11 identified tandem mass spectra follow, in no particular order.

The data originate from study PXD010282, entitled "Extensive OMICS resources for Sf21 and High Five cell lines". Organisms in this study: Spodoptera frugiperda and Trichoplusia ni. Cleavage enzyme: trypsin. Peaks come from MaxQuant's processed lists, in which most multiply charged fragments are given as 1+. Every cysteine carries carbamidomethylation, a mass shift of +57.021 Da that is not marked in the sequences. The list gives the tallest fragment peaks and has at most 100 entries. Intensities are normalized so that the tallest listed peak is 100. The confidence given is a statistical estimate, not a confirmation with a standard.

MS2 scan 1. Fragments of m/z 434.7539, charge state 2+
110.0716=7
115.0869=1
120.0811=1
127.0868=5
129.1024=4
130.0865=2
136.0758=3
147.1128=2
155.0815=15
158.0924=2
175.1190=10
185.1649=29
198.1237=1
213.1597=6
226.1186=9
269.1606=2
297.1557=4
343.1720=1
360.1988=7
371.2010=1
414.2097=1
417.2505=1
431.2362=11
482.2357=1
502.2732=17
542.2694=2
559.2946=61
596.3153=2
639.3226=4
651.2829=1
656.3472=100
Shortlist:
- VLPGAAGQR (99%)
Precursor mass error: +0.7 ppm
Annotation: 127.0868 is internal PG-CO; 155.0815 is internal PG; 158.0924 is y1-NH3; 175.1190 is y1; 185.1649 is a2; 213.1597 is b2; 226.1186 is internal PGA; 297.1557 is internal PGAA; 343.1720 is y3-NH3; 360.1988 is y3; 414.2097 is y4-NH3; 431.2362 is y4; 482.2357 is internal PGAAGQ; 502.2732 is y5; 542.2694 is y6-NH3; 559.2946 is y6; 639.3226 is y7-NH3; 656.3472 is y7

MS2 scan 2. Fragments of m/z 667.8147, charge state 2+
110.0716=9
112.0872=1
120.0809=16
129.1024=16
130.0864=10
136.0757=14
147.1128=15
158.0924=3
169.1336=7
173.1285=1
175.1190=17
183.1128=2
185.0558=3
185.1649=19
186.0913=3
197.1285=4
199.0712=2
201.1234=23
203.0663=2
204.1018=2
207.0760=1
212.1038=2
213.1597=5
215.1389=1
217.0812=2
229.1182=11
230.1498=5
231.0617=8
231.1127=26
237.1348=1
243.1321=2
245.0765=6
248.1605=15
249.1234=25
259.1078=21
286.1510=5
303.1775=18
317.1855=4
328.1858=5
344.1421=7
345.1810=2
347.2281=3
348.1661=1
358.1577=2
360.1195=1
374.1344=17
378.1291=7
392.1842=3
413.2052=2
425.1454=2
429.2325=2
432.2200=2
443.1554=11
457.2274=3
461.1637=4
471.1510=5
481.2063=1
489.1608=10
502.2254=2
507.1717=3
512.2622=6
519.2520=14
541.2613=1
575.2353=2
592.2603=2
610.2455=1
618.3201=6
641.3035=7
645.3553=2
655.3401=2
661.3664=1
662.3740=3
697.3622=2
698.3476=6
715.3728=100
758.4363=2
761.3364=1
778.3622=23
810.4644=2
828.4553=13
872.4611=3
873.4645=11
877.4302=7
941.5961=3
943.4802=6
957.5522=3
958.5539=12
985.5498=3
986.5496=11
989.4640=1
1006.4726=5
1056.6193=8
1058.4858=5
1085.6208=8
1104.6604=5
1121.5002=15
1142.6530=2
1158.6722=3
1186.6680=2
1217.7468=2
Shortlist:
- EFDDLPVSEQR (99%)
Precursor mass error: -0.1 ppm
Annotation: 112.0872 is Imm-R-NH3; 120.0809 is Imm-F; 158.0924 is y1-NH3; 175.1190 is y1; 249.1234 is a2; 259.1078 is b2-H2O; 286.1510 is y2-NH3; 303.1775 is y2; 344.1421 is internal DDL; 374.1344 is b3-H2O; 378.1291 is internal FDD; 413.2052 is internal PVSE; 432.2200 is y3; 489.1608 is b4-H2O; 502.2254 is y4-NH3; 507.1717 is b4; 519.2520 is y4; 541.2613 is internal PVSEQ; 618.3201 is y5; 697.3622 is y6-H2O; 698.3476 is y6-NH3; 715.3728 is y6; 828.4553 is y7; 943.4802 is y8

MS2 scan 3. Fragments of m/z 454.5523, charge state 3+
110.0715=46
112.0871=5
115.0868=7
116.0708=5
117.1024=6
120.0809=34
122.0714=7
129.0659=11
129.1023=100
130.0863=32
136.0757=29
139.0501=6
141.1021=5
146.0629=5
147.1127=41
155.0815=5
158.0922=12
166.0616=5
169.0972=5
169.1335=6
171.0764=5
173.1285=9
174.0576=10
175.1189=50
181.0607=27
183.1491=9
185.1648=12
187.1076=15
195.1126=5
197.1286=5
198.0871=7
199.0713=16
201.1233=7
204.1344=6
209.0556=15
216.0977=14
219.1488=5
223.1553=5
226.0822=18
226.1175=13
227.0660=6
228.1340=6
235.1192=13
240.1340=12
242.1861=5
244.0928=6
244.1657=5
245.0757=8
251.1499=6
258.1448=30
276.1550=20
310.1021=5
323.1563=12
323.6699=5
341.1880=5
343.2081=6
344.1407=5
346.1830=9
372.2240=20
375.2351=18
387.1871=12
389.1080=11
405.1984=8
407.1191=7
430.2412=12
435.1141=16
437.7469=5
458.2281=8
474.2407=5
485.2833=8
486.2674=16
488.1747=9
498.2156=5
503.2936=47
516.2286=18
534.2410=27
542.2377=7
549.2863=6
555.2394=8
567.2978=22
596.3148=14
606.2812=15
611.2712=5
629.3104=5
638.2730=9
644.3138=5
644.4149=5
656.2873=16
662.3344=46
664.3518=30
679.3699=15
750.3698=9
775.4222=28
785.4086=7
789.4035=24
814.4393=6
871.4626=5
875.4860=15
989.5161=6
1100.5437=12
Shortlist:
- ENEDVIKEEEK (99%)
Precursor mass error: -0.5 ppm
Annotation: 129.1023 is y1-H2O; 130.0863 is y1-NH3; 147.1127 is y1; 216.0977 is a2; 226.0822 is b2-H2O; 227.0660 is b2-NH3; 244.0928 is b2; 258.1448 is y2-H2O; 276.1550 is y2; 323.1563 is y5-NH3 2+; 387.1871 is y3-H2O; 405.1984 is y3; 437.7469 is y7 2+; 516.2286 is y4-H2O; 534.2410 is y4; 662.3344 is y5; 775.4222 is y6; 989.5161 is y8; 1100.5437 is y9-H2O

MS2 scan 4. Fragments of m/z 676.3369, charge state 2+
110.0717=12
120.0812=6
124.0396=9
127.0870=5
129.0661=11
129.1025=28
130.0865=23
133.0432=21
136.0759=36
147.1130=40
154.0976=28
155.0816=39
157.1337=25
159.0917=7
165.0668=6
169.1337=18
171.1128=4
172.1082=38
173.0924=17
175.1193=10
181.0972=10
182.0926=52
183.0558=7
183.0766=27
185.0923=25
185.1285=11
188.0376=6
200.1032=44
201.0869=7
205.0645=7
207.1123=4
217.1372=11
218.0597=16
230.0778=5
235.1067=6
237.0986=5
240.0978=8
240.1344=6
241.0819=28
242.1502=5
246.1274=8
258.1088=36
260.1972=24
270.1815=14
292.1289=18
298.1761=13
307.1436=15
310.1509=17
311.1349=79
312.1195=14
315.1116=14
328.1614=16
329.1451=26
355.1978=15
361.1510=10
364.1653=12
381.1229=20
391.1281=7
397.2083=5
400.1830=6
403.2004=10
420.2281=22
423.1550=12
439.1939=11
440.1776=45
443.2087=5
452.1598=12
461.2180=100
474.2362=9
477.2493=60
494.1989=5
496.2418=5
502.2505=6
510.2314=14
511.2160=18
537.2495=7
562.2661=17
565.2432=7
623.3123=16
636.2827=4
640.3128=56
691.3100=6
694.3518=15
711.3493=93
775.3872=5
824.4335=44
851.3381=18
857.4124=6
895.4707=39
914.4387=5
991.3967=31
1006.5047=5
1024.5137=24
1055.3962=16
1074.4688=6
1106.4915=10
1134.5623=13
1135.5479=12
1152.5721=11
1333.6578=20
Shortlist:
- QAQEAIAYGCIK (99%)
Precursor mass error: -0.7 ppm
Annotation: 129.1025 is y1-H2O; 130.0865 is y1-NH3; 133.0432 is Imm-C(cam); 136.0759 is Imm-Y; 147.1130 is y1; 157.1337 is internal AI-CO; 172.1082 is a2; 173.0924 is internal EA-CO; 182.0926 is b2-H2O; 183.0766 is b2-NH3; 185.1285 is internal AI; 200.1032 is b2; 201.0869 is internal EA; 207.1123 is internal AY-CO; 218.0597 is internal GC; 235.1067 is internal AY; 240.0978 is internal QE-H2O; 258.1088 is internal QE; 260.1972 is y2; 292.1289 is internal AYG; 310.1509 is b3-H2O; 311.1349 is b3-NH3; 328.1614 is b3; 329.1451 is internal AQE; 381.1229 is internal YGC; 400.1830 is internal AQEA; 403.2004 is y3-NH3; 420.2281 is y3; 439.1939 is b4-H2O; 440.1776 is b4-NH3; 452.1598 is internal AYGC; 477.2493 is y4; 510.2314 is b5-H2O; 511.2160 is b5-NH3; 623.3123 is b6-H2O; 640.3128 is y5; 694.3518 is b7-H2O; 711.3493 is y6; 824.4335 is y7; 857.4124 is b8-H2O; 895.4707 is y8; 914.4387 is b9-H2O; 1006.5047 is y9-H2O; 1024.5137 is y9; 1074.4688 is b10-H2O; 1134.5623 is y10-H2O; 1135.5479 is y10-NH3; 1152.5721 is y10

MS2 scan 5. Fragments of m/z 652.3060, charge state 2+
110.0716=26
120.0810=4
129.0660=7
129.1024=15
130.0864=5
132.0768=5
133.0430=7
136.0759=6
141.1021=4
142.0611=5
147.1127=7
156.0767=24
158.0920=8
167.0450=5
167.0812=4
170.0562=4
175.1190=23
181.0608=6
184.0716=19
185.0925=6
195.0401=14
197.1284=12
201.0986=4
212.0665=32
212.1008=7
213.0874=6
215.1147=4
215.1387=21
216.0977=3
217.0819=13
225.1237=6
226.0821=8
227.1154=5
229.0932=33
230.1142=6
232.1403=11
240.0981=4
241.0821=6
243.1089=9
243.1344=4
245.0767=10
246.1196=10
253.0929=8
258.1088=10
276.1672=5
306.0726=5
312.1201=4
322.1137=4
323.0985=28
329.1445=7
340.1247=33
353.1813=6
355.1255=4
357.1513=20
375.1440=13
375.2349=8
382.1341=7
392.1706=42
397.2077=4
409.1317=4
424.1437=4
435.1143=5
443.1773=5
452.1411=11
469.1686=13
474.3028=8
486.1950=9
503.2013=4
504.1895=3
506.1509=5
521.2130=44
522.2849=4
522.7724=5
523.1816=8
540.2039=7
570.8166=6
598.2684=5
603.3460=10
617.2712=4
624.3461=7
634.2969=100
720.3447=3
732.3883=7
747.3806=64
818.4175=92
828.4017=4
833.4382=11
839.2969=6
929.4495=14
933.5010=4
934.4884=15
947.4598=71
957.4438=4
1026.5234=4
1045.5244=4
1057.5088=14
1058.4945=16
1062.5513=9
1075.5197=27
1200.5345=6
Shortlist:
- NNQEAILECGR (99%)
Precursor mass error: -0.9 ppm
Annotation: 133.0430 is Imm-C(cam); 158.0920 is y1-NH3; 175.1190 is y1; 201.0986 is a2; 212.0665 is b2-NH3; 215.1147 is y2-NH3; 215.1387 is internal LE-CO; 225.1237 is internal LE-H2O; 229.0932 is b2; 230.1142 is internal QE-CO; 232.1403 is y2; 240.0981 is internal QE-H2O; 243.1089 is internal NQ; 243.1344 is internal LE; 258.1088 is internal QE; 329.1445 is internal QEA; 340.1247 is b3-NH3; 357.1513 is b3; 375.1440 is y3-NH3; 392.1706 is y3; 469.1686 is b4-NH3; 486.1950 is b4; 503.2013 is y4-H2O; 504.1895 is y4-NH3; 521.2130 is y4; 540.2039 is b5-NH3; 617.2712 is y5-NH3; 634.2969 is y5; 747.3806 is y6; 818.4175 is y7; 929.4495 is y8-H2O; 947.4598 is y8; 1057.5088 is y9-H2O; 1058.4945 is y9-NH3; 1075.5197 is y9

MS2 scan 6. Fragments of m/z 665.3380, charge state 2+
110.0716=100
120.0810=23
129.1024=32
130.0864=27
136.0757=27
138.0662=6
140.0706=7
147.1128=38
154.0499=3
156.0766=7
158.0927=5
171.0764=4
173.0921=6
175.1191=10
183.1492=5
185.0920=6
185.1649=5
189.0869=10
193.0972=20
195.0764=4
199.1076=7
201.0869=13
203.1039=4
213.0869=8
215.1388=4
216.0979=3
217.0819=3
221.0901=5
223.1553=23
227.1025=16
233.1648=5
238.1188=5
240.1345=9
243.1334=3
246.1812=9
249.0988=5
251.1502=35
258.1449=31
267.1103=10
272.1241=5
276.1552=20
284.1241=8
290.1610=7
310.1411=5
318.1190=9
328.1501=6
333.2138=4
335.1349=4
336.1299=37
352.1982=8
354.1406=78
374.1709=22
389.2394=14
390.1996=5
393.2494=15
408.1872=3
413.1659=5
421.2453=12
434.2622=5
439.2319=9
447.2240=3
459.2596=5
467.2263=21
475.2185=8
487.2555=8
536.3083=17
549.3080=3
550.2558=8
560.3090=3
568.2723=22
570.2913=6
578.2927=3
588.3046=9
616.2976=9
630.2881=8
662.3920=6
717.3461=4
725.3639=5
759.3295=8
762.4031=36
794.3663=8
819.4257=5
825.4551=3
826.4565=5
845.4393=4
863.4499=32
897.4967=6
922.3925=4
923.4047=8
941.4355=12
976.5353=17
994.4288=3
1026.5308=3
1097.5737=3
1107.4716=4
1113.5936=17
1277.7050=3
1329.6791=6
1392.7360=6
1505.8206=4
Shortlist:
- SEHLTPEFLEK (99%)
Precursor mass error: +0.2 ppm
Annotation: 110.0716 is Imm-H; 120.0810 is Imm-F; 129.1024 is y1-H2O; 130.0864 is y1-NH3; 147.1128 is y1; 189.0869 is a2; 199.1076 is internal TP; 215.1388 is internal LT; 217.0819 is b2; 223.1553 is internal HL-CO; 227.1025 is internal PE; 243.1334 is internal LE; 249.0988 is internal EH-H2O; 251.1502 is internal HL; 258.1449 is y2-H2O; 267.1103 is internal EH; 276.1552 is y2; 310.1411 is internal TPE-H2O; 328.1501 is internal TPE; 336.1299 is b3-H2O; 352.1982 is internal HLT; 354.1406 is b3; 374.1709 is internal PEF; 389.2394 is y3; 390.1996 is internal EFL; 439.2319 is a4; 467.2263 is b4; 475.2185 is internal TPEF; 487.2555 is internal PEFL; 536.3083 is y4; 568.2723 is b5; 616.2976 is internal PEFLE; 762.4031 is y6; 794.3663 is b7; 845.4393 is y7-H2O; 863.4499 is y7; 941.4355 is b8; 976.5353 is y8; 1113.5936 is y9

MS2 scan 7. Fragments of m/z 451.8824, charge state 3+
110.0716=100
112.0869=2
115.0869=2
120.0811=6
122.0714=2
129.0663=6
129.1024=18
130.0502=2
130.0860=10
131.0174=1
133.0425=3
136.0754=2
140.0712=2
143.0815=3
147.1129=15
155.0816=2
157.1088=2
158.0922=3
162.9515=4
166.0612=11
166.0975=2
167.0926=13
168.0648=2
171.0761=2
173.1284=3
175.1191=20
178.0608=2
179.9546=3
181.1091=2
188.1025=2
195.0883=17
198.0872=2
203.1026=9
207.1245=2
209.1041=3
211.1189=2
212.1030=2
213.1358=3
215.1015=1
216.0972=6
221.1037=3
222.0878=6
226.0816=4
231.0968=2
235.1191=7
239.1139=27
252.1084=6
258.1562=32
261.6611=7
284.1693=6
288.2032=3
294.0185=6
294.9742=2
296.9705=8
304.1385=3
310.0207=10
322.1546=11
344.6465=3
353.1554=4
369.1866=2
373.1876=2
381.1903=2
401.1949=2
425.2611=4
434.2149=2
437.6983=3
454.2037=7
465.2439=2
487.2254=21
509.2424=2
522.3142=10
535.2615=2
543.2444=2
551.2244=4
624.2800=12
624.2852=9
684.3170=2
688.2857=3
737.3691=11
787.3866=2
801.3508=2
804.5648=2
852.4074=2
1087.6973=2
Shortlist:
- THNTVLHNDM(ox)R (99%)
Precursor mass error: -0.1 ppm
Annotation: 110.0716 is Imm-H; 112.0869 is Imm-R-NH3; 157.1088 is y1-H2O; 158.0922 is y1-NH3; 175.1191 is y1; 211.1189 is a2; 221.1037 is b2-H2O; 239.1139 is b2; 258.1562 is y2-CH4SO; 322.1546 is y2; 344.6465 is y5 2+; 353.1554 is b3; 454.2037 is b4; 487.2254 is y4-CH4SO; 535.2615 is b5-H2O; 551.2244 is y4; 624.2852 is y5-CH4SO; 688.2857 is y5; 737.3691 is y6-CH4SO

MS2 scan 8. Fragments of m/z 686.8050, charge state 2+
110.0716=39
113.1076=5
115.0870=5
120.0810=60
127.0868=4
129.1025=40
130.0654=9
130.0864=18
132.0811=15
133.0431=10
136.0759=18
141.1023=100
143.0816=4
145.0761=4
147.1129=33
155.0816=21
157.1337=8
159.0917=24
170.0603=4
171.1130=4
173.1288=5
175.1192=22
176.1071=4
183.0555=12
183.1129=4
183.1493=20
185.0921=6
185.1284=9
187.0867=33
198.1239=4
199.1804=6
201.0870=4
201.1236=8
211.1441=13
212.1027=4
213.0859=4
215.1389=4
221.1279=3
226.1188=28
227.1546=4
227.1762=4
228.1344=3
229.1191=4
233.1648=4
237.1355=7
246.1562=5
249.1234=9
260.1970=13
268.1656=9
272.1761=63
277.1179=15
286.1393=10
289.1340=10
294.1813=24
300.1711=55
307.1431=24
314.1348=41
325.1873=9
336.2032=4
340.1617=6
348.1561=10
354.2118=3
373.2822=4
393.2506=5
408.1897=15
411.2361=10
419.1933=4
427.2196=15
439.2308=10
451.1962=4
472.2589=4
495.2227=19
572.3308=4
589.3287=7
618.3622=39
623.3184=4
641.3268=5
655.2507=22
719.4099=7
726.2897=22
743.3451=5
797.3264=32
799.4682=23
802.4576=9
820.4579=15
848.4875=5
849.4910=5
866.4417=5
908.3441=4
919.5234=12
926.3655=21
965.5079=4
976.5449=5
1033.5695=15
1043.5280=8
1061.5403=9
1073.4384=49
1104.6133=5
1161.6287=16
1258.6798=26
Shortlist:
- LWFEAACSTCK (99%)
Precursor mass error: +0.2 ppm; Protein match: SFRICE_007370 (SFRICE_007370, A0A2H1WRC7)
Annotation: 120.0810 is Imm-F; 129.1025 is y1-H2O; 130.0864 is y1-NH3; 133.0431 is Imm-C(cam); 147.1129 is y1; 159.0917 is Imm-W; 272.1761 is a2; 289.1340 is y2-H2O; 300.1711 is b2; 307.1431 is y2; 348.1561 is internal FEA; 408.1897 is y3; 419.1933 is internal FEAA; 495.2227 is y4; 655.2507 is y5; 726.2897 is y6; 797.3264 is y7; 926.3655 is y8; 1073.4384 is y9

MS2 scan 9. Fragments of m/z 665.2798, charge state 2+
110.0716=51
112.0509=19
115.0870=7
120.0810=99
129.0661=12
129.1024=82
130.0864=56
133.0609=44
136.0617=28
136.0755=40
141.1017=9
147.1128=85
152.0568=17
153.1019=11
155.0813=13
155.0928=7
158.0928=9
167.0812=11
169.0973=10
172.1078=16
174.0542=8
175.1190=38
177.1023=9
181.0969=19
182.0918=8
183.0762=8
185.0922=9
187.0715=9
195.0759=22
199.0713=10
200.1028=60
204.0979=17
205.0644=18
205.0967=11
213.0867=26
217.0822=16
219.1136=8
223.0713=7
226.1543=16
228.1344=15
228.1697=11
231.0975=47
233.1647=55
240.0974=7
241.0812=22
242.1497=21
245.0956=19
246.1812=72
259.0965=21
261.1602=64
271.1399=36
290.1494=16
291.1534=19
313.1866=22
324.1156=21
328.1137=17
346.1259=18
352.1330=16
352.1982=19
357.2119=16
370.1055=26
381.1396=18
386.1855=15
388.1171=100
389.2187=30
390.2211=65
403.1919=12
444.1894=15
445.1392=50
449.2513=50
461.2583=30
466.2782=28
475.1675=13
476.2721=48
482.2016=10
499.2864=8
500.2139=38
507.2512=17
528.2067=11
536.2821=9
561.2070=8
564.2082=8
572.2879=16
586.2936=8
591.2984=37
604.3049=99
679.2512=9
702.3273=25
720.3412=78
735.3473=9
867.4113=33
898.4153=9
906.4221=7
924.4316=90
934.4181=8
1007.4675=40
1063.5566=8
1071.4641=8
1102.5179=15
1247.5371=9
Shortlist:
- EEM(ox)GFEDTEVK (99%)
Precursor mass error: +0.6 ppm; Protein match: Transcription termination factor 3, mitochondrial (LOC118273687, A0A2H1WCE3)
Annotation: 120.0810 is Imm-F; 129.1024 is y1-H2O; 130.0864 is y1-NH3; 147.1128 is y1; 228.1697 is y2-H2O; 231.0975 is a2; 241.0812 is b2-H2O; 246.1812 is y2; 328.1137 is internal EDT-H2O; 346.1259 is internal EDT; 352.1330 is internal M(ox)GF; 357.2119 is y3-H2O; 388.1171 is b3-H2O; 445.1392 is b4-H2O; 475.1675 is internal EDTE; 476.2721 is y4; 591.2984 is y5; 702.3273 is y6-H2O; 720.3412 is y6; 867.4113 is y7; 906.4221 is y8-H2O; 924.4316 is y8; 1007.4675 is y9-CH4SO; 1071.4641 is y9

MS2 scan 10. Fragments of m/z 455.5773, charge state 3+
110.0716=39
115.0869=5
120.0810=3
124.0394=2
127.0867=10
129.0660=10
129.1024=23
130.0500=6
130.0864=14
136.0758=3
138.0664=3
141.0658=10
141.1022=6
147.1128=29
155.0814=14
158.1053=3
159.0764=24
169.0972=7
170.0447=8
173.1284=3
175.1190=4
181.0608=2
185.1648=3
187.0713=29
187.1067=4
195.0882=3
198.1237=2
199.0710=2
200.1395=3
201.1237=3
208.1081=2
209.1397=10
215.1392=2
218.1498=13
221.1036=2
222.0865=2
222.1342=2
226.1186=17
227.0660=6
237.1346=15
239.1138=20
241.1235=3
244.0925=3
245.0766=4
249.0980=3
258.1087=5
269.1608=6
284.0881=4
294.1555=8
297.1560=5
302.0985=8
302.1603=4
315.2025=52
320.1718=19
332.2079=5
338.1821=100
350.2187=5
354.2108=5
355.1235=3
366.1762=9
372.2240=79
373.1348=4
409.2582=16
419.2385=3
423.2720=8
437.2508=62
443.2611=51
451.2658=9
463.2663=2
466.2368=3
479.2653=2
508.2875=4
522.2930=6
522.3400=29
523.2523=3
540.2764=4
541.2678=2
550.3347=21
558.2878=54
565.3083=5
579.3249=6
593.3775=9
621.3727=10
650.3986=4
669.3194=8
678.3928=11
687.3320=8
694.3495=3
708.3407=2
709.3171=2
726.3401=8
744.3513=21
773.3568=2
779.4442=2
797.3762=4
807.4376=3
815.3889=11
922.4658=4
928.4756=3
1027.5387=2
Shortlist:
- VTHVIAGEDAGPAK (99%)
Precursor mass error: +0.4 ppm
Annotation: 110.0716 is Imm-H; 127.0867 is internal GP-CO; 129.0660 is internal AG; 129.1024 is y1-H2O; 130.0864 is y1-NH3; 141.1022 is internal PA-CO; 147.1128 is y1; 155.0814 is internal GP; 158.1053 is y3 2+; 159.0764 is internal GE-CO; 169.0972 is internal PA; 173.1284 is a2; 187.0713 is internal GE; 200.1395 is y2-H2O; 201.1237 is b2; 209.1397 is internal HV-CO; 218.1498 is y2; 221.1036 is internal TH-H2O; 222.1342 is y5 2+; 226.1186 is internal AGP; 227.0660 is internal ED-H2O; 237.1346 is internal HV; 239.1138 is internal TH; 244.0925 is internal DAG; 245.0766 is internal ED; 258.1087 is internal AGE; 284.0881 is internal GED-H2O; 297.1560 is internal AGPA; 302.0985 is internal GED; 315.2025 is y3; 320.1718 is b3-H2O; 338.1821 is b3; 350.2187 is internal HVI; 354.2108 is y4-H2O; 372.2240 is y4; 373.1348 is internal AGED; 409.2582 is a4; 419.2385 is b4-H2O; 437.2508 is b4; 443.2611 is y5; 451.2658 is internal THVI; 522.3400 is a5; 540.2764 is y6-H2O; 550.3347 is b5; 558.2878 is y6; 593.3775 is a6; 621.3727 is b6; 650.3986 is a7; 669.3194 is y7-H2O; 678.3928 is b7; 687.3320 is y7; 726.3401 is y8-H2O; 744.3513 is y8; 779.4442 is a8; 797.3762 is y9-H2O; 807.4376 is b8; 815.3889 is y9; 922.4658 is b9; 928.4756 is y10; 1027.5387 is y11

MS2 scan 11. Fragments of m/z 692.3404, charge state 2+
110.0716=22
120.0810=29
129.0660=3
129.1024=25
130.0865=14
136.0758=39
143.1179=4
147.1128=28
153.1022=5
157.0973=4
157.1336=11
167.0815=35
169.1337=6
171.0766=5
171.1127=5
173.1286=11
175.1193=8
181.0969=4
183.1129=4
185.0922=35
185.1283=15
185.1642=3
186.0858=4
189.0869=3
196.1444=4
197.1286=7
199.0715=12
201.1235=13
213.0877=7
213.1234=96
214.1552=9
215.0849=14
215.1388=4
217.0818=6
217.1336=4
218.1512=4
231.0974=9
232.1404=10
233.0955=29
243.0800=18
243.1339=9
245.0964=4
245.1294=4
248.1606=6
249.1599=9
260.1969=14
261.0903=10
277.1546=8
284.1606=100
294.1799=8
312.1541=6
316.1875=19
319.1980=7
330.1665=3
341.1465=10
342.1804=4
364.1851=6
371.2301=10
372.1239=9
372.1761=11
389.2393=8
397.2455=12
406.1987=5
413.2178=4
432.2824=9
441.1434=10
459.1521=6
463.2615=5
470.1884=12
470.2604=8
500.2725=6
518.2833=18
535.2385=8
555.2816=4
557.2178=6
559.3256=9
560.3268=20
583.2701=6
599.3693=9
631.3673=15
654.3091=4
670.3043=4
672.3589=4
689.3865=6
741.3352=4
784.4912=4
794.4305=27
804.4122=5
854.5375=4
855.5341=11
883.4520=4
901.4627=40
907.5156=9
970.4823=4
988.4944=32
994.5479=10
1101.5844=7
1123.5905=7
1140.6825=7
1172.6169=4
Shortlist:
- EMESLYIEELK (99%)
Precursor mass error: +1.7 ppm
Annotation: 129.1024 is y1-H2O; 130.0865 is y1-NH3; 136.0758 is Imm-Y; 147.1128 is y1; 233.0955 is a2; 243.0800 is b2-H2O; 260.1969 is y2; 261.0903 is b2; 312.1541 is internal ESL-H2O; 316.1875 is y5 2+; 330.1665 is internal ESL; 364.1851 is internal SLY; 371.2301 is y3-H2O; 372.1239 is b3-H2O; 372.1761 is internal IEE; 389.2393 is y3; 406.1987 is internal YIE; 459.1521 is b4-H2O; 500.2725 is y4-H2O; 518.2833 is y4; 535.2385 is internal YIEE; 631.3673 is y5; 794.4305 is y6; 907.5156 is y7; 994.5479 is y8; 1123.5905 is y9